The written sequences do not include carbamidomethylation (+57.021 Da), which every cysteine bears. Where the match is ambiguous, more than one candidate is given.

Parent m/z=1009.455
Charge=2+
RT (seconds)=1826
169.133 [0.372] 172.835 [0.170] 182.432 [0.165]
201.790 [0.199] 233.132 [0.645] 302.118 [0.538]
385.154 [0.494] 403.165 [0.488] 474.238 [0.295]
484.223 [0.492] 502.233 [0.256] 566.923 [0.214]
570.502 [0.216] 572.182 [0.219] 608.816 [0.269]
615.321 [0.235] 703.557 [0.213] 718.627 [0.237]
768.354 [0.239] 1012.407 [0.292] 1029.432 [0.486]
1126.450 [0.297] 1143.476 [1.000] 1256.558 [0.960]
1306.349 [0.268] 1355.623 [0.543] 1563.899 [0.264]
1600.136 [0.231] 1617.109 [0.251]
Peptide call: M(+15.99)LPGM(+15.99)TVINTCDYNQTK
Estimated probability: 90%
Chemical formula: C83H136N22O30S3
Theoretical neutral mass: 2016.8955 Da
Explained intensity: 57%
Protein match: Transketolase, central region (Fjoh_0049, A5FNX8)
Residues: 135-151
Taxon: Flavobacterium johnsoniae
Observed mass: 2016.895 Da
Peak labels:
233.132  a2
302.118  int. PGM(+15.99)
403.165  int. PGM(+15.99)T
502.233  int. PGM(+15.99)TV
615.321  int. PGM(+15.99)TVI
768.354  y6
1012.407  y8-NH3
1029.432  y8
1126.450  y9-NH3
1143.476  y9
1256.558  y10
1355.623  y11

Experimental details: Organism: Flavobacterium johnsoniae UW101. The sample: strain: UW101; extract: SDS-PAGE gel bands, trypsin digest. The peptides result from digestion with trypsin. Run on Orbitrap Fusion Lumos.